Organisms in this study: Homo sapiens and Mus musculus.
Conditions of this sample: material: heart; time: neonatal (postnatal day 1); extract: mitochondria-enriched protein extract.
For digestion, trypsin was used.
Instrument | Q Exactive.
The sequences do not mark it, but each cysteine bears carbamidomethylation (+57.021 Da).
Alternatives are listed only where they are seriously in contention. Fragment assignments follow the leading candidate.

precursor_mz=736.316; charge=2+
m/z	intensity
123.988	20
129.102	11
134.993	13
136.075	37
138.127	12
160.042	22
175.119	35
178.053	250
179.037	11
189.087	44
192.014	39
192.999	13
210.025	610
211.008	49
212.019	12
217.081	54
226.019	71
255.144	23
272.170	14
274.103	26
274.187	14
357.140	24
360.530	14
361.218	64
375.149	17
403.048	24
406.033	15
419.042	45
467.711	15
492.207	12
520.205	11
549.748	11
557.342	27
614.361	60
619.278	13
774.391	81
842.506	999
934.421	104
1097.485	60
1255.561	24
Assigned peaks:
* 175.119 = y1
* 274.187 = y2
* 361.218 = y3
* 557.342 = y5
* 614.361 = y6
* 774.391 = y7
* 934.421 = y8
* 467.711 = y8^2
* 1097.485 = y9
* 1255.561 = y11
* 217.081 = b2
* 274.103 = b3
* 375.149 = b4
* 619.278 = y11-H2O^2
* 357.140 = b4-H2O
* 520.205 = b5-H2O
* 189.087 = a2
* 136.075 = immonium Y
Proposed peptides:
#1 SEGTYCCGPVSVR (very strong, 99%)
Modified residues: only the fixed ones | Chemical formula: C59H94N18O22S2 | Calculated mass: 1470.6231 Da | Bond coverage: 10 of 12 | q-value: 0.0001 | From protein: Protein-glutamine gamma-glutamyltransferase 2 (Tgm2, P21981) | Observed mass: 1470.617 Da